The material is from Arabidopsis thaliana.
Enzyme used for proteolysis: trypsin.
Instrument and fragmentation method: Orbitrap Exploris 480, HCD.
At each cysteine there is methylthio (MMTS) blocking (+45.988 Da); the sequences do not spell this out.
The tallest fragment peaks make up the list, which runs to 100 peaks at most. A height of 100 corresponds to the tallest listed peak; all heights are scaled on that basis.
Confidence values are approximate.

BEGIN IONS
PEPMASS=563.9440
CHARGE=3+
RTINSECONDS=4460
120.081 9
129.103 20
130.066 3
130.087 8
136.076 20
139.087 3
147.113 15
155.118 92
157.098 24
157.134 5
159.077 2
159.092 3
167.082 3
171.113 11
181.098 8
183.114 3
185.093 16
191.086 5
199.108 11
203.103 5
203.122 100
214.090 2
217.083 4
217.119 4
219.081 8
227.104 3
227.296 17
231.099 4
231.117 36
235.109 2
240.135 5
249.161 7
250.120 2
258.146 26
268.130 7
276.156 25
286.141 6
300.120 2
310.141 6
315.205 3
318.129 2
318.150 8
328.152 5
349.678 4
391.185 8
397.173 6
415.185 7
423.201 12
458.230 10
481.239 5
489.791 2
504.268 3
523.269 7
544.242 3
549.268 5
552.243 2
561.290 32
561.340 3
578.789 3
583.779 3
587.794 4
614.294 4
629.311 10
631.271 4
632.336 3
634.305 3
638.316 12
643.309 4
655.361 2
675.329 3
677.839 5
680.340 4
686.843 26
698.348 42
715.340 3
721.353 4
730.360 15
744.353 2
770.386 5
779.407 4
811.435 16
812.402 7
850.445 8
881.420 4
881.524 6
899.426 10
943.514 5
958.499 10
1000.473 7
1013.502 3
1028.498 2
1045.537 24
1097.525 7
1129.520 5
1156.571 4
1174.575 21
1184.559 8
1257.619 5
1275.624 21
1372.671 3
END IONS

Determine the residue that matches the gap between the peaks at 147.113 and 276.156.
A gap of 129.043 fits glutamate (E), residue mass 129.043.

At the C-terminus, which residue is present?
Lysine, i.e. K.

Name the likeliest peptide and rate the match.
VMSPTESFIHGLDEK (prob. 0.99)

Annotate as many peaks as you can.
147.11 → y1+
276.16 → y2+
391.19 → y3+
504.27 → y4+
561.29 → y5+
698.35 → y6+
349.68 → y6++
811.44 → y7+
958.50 → y8+
1045.54 → y9+
523.27 → y9++
1174.58 → y10+
587.79 → y10++
1275.62 → y11+
638.32 → y11++
1372.67 → y12+
686.84 → y12++
458.23 → y12+++
730.36 → y13++
231.12 → b2+
318.15 → b3+
129.10 → y1-H2O+
130.09 → y1-NH3+
258.15 → y2-H2O+
680.34 → y6-H2O+
1028.50 → y9-NH3+
1156.57 → y10-H2O+
578.79 → y10-H2O++
1257.62 → y11-H2O+
629.31 → y11-H2O++
677.84 → y12-H2O++
721.35 → y13-H2O++
203.12 → a2+
157.10 → int SP-CO
167.08 → int SP-H2O
171.11 → int GL
181.10 → int PT-H2O
185.09 → int SP
191.09 → int MS-CO
199.11 → int PT
203.10 → int TE-CO
217.08 → int ES
219.08 → int MS
231.10 → int TE
235.11 → int SF
268.13 → int SPT-H2O
286.14 → int SPT
300.12 → int TES-H2O
310.14 → int PTE-H2O
318.13 → int TES
328.15 → int PTE
415.19 → int SPTE
423.20 → int HGLD
120.08 → imm(F)